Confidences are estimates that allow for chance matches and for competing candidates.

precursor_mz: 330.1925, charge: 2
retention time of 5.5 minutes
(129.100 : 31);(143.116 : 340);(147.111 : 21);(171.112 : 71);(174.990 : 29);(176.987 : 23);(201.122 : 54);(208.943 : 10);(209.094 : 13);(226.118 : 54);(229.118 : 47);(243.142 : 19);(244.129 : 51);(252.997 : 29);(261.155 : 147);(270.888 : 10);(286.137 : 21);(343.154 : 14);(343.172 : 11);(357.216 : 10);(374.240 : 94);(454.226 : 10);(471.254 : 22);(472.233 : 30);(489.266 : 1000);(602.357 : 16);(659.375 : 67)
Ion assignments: 147.111 [y1], 374.240 [y4], 489.266 [y5], 602.357 [y6], 171.112 [b2], 286.137 [b3], 129.100 [y1-H2O], 357.216 [y4-NH3], 471.254 [y5-H2O], 472.233 [y5-NH3], 143.116 [a2], 659.375 [prec], 201.122 [internal ID-CO], 229.118 [internal ID]
Peptide call: GIDAGVK
Reliability: 0.70
Other possibilities: none

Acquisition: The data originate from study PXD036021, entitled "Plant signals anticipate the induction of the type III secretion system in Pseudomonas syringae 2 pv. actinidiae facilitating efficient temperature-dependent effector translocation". Source organism: Pseudomonas syringae. Secretome of Pseudomonas syringae pv. actinidiae biovar 3 was compared after 24 h in hrp-inducing minimal medium with or without kiwifruit or tomato leaf extract. The study asks how plant signals and temperature affect type III secretion and protein secretion. Recorded for this sample: material: culture supernatant (secretome); medium: hrp-inducing minimal medium (HIM). Proteins were subjected to digestion with trypsin. What were the spectra measured on? TripleTOF 5600.